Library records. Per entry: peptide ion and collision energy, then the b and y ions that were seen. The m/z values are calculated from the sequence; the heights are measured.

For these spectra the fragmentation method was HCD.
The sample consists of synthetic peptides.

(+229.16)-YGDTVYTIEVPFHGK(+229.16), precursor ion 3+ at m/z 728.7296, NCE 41
> (285.682,660) [y3²⁺]
> (359.216,90) [y4²⁺]
> (376.276,270) [y1]
> (393.234,80) [b1]
> (407.742,100) [y5²⁺]
> (433.297,1000) [y2]
> (450.255,30) [b2]
> (457.276,20) [y6²⁺]
> (565.282,380) [b3]
> (570.356,410) [y3]
> (666.330,400) [b4]
> (717.424,110) [y4]
> (765.398,580) [b5]
> (814.477,290) [y5]
> (913.546,20) [y6]
> (928.461,180) [b6]
> (1029.509,150) [b7]
> (1042.588,10) [y7]
> (1142.593,30) [b8]
> (1271.636,40) [b9]

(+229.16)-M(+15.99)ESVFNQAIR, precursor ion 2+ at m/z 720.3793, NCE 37
> (175.119,1000) [y1]
> (288.203,95) [y2]
> (359.240,122) [y3]
> (377.206,68) [b1]
> (487.299,81) [y4]
> (506.248,68) [b2]
> (593.280,68) [b3]
> (601.342,135) [y5]
> (692.349,257) [b4]
> (748.410,243) [y6]
> (839.417,108) [b5]
> (847.478,243) [y7]
> (934.510,446) [y8]
> (953.460,54) [b6]
> (1063.553,446) [y9]
> (1081.519,27) [b7]
> (1152.556,27) [b8]
> (1265.640,27) [b9]

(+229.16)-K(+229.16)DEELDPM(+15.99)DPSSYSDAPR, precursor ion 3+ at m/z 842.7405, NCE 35
> (175.119,90) [y1]
> (272.172,70) [y2]
> (294.218,20) [b1²⁺]
> (343.209,380) [y3]
> (351.731,230) [b2²⁺]
> (416.252,110) [b3²⁺]
> (458.236,20) [y4]
> (480.774,260) [b4²⁺]
> (490.228,10) [y9²⁺]
> (537.316,120) [b5²⁺]
> (545.268,50) [y5]
> (587.428,30) [b1]
> (594.829,1000) [b6²⁺]
> (643.356,40) [b7²⁺]
> (669.785,20) [y12²⁺]
> (702.455,70) [b2]
> (708.331,60) [y6]
> (716.873,10) [b8²⁺]
> (774.387,50) [b9²⁺]
> (795.363,80) [y7]
> (831.498,20) [b3]
> (882.395,90) [y8]
> (960.540,110) [b4]
> (979.448,910) [y9]
> (1073.624,40) [b5]
> (1094.475,90) [y10]
> (1188.651,290) [b6]
> (1338.563,50) [y12]

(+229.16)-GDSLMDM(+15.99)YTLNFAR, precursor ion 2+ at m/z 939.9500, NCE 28
> (175.119,400) [y1]
> (402.219,1000) [b2]
> (602.335,200) [b4]
> (848.402,600) [b6]
> (1031.498,400) [y8]

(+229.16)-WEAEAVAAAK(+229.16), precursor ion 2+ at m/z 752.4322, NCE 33
> (376.276,650) [y1]
> (416.250,630) [b1]
> (447.313,610) [y2]
> (518.350,620) [y3]
> (545.292,850) [b2]
> (589.387,1000) [y4]
> (616.329,380) [b3]
> (688.456,500) [y5]
> (745.372,860) [b4]
> (759.493,630) [y6]
> (816.409,850) [b5]
> (888.535,310) [y7]
> (915.477,770) [b6]
> (959.572,510) [y8]
> (986.514,530) [b7]
> (1057.552,390) [b8]
> (1088.615,390) [y9]
> (1128.589,190) [b9]

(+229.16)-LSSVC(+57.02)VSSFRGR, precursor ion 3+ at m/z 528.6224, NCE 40
> (175.119,260) [y1]
> (194.624,10) [y3²⁺]
> (232.140,150) [y2]
> (268.159,30) [y4²⁺]
> (311.675,40) [y5²⁺]
> (343.254,180) [b1]
> (355.191,60) [y6²⁺]
> (388.242,30) [y3]
> (404.725,50) [y7²⁺]
> (430.286,230) [b2]
> (484.740,80) [y8²⁺]
> (517.318,1000) [b3]
> (534.274,50) [y9²⁺]
> (535.310,30) [y4]
> (577.790,70) [y10²⁺]
> (616.387,690) [b4]
> (621.306,260) [y11²⁺]
> (622.342,90) [y5]
> (676.863,30) [b10²⁺]
> (705.374,100) [b11²⁺]
> (709.374,210) [y6]
> (776.417,350) [b5]
> (808.442,70) [y7]
> (875.486,40) [b6]
> (962.518,20) [b7]
> (968.473,100) [y8]
> (1049.550,10) [b8]
> (1067.542,30) [y9]
> (1154.573,20) [y10]
> (1196.618,10) [b9]
> (1241.606,30) [y11]